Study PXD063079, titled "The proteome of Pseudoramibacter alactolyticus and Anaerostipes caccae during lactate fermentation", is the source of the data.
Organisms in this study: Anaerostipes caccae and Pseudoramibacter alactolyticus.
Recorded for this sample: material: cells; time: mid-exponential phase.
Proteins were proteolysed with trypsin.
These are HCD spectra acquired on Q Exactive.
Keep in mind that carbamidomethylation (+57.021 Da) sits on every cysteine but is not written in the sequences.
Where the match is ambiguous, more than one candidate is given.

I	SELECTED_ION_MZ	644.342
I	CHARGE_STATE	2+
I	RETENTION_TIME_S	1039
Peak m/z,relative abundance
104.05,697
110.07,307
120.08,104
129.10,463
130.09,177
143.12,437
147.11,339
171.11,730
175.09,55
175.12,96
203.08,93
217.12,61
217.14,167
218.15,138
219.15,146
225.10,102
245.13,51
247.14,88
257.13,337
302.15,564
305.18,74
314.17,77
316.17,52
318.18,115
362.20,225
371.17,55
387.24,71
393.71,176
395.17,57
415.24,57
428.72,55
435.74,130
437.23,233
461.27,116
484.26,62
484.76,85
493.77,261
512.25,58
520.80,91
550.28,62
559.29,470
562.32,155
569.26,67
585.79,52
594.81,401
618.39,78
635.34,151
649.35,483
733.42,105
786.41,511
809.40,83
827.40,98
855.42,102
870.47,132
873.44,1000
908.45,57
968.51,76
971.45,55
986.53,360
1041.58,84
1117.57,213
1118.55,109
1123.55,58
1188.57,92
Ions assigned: {"y1": 147.11, "y2": 218.15, "y3": 305.18, "y4": 362.20, "y5": 461.27, "y6": 562.32, "y7": 649.35, "y8": 786.41, "y8²⁺": 393.71, "y9": 873.44, "y9²⁺": 437.23, "y10": 986.53, "y10²⁺": 493.77, "y11": 1117.57, "y11²⁺": 559.29, "y12²⁺": 594.81, "b2": 171.11, "b3": 302.15, "b4": 415.24, "b8": 827.40, "y1-H2O": 129.10, "y1-NH3": 130.09, "y7-H2O²⁺": 316.17, "y10-H2O²⁺": 484.76, "y11-H2O²⁺": 550.28, "y12-H2O²⁺": 585.79, "b5-H2O": 484.26, "b8-H2O": 809.40, "b12-H2O": 1123.55, "a2": 143.12, "a4": 387.24, "precursor-H2O²⁺": 635.34, "internal AM-CO": 175.09, "internal AM": 203.08, "internal ML-CO": 217.14, "internal SH": 225.10, "internal ML": 245.13, "imm(M)": 104.05, "imm(H)": 110.07}
Peptide call: VAMLSHSTVGSAK
Probability correct: 99%
Calculated mass: 1286.6653 Da; Explained intensity: 80%; Bond coverage: 12 of 12; Protein: Phosphate acetyltransferase (pta, B0M9X1); Precursor neutral mass: 1286.669 Da; Order not shown by the fragments: none